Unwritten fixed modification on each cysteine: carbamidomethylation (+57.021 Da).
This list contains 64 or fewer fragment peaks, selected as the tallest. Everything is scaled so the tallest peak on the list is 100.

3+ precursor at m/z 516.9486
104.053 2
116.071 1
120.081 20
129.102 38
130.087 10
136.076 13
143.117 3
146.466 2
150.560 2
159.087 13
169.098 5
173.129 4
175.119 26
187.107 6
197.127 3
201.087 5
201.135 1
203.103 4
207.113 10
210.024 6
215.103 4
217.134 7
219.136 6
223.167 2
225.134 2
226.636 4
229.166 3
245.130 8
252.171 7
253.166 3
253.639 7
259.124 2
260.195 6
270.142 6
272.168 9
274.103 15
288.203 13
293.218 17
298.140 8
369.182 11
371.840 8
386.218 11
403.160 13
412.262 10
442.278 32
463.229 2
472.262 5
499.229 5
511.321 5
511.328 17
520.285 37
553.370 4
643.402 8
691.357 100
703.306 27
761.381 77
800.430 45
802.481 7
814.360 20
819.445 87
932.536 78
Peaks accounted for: 260.20 = y(2) +LK, 691.36 = y(6), 819.45 = y(7) +K, 932.54 = y(8) +L, 274.10 = b(3) +TGD, 129.10 = y(1)-H2O, 130.09 = y(1)-NH3, 403.16 = internal-GDVM, 104.05 = imm M
Proposed peptide: TGDVMILKSDQTLK, probable, 90%
Modifications: none; Precursor error: +0.7 ppm; Matched intensity: 38%; Bond coverage: 5 of 13; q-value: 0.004; Neutral mass: 1547.824 Da; Stretches of unproven order: T1-D3, V4-I6, S9-T12, L13-K14

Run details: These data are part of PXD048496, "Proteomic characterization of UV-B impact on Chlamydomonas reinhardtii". The analysed material came from Chlamydomonas reinhardtii. enzyme=trypsin. Data were collected on Q Exactive HF.